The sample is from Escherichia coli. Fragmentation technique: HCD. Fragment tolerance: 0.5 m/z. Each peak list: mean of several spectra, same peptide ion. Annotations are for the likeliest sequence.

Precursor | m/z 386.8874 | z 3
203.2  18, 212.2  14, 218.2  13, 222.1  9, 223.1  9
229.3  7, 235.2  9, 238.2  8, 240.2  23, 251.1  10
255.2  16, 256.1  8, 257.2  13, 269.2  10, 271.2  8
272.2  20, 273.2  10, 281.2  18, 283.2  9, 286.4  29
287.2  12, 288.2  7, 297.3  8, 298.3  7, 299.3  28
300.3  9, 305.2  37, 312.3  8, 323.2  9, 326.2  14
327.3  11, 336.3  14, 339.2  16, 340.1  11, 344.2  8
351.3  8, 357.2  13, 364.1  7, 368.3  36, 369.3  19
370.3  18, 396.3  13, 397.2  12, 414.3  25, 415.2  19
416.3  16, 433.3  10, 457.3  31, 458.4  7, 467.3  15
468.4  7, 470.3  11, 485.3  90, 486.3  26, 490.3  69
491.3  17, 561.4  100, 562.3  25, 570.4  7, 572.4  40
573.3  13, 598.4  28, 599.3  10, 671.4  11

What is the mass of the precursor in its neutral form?
1157.640 Da = 3 × (m/z − 1.00728).

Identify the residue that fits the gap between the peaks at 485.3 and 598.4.
The step is 113.1; leucine or isoleucine (L/I) has residue mass 113.1 and matches it.

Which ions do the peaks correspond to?
218.2 -> y2, 271.2 -> a3, 281.2 -> y6++ or b3-H2O, 299.3 -> b3, 305.2 -> y3, 396.3 -> b4-H2O, 414.3 -> b4, 433.3 -> y4, 457.3 -> a5, 467.3 -> b5-H2O, 485.3 -> b5, 486.3 -> b5 M+1, 490.3 -> y5, 491.3 -> y5 M+1, 561.4 -> y6, 562.3 -> y6 M+1, 598.4 -> b6, 599.3 -> b6 M+1

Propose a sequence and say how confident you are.
KAVDALAGQSAK
How sure: 99%

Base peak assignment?
What appears at m/z 561.4 is y6, namely the last 6 residues (AGQSAK), charge 1+.

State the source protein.
USG-1 protein (usg, P08390), residues 167 to 178.

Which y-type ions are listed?
y2, y3, y4, y5 and y6.